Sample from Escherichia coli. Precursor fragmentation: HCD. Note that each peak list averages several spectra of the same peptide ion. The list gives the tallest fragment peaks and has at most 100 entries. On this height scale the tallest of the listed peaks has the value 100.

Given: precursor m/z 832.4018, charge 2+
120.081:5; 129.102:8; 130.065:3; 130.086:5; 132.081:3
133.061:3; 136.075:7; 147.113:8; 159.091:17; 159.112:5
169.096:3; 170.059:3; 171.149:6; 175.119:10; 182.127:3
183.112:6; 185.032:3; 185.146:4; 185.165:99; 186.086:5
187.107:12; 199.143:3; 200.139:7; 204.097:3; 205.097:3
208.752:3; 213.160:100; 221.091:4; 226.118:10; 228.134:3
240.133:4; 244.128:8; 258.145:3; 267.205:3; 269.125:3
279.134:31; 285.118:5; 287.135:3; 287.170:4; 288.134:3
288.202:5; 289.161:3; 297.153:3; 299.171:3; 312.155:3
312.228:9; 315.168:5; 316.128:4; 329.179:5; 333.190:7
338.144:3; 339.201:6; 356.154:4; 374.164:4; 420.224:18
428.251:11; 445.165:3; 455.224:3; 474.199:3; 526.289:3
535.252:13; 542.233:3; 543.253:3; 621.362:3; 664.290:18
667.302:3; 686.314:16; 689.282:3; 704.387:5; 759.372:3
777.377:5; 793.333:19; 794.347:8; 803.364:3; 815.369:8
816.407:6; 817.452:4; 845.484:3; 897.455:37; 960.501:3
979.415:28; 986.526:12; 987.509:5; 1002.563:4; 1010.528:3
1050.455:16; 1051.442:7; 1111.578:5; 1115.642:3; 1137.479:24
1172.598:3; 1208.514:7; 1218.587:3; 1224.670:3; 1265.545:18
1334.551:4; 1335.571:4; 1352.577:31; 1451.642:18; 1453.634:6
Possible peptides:
1. LVVSGASAWEEDSWK (0.99)
Modifications: none
Elemental formula: C75H110N18O25
Explained intensity: 62%
Order not shown by the fragments: L1-V2
Marked peaks: y1-H2O (129.102) | y1-NH3 (130.086) | y1 (147.113) | W immonium (159.091) | internal VS-CO (159.112) | internal VS-H2O (169.096) | internal VV-CO (171.149) | a2 (185.165) | internal VS (187.107) | internal VV (199.143) | b2 (213.160) | internal VSG-H2O (226.118) | internal VSG (244.128) | internal GASA (287.135) | internal WE-CO (288.134) | b3 (312.228) | internal VSGA (315.168) | internal WE (316.128) | y2 (333.190) | y3 (420.224) | internal WEE (445.165) | internal SAWE (474.199) | y4 (535.252) | y5 (664.290) | y6 (793.333) | y6 iso1 (794.347) | y7 (979.415) | y8 (1050.455) | y8 iso1 (1051.442) | y9 (1137.479) | y10 (1208.514) | y11 (1265.545) | y12-H2O (1334.551) | y12-H2O iso1 (1335.571) | y12 (1352.577) | y13 (1451.642)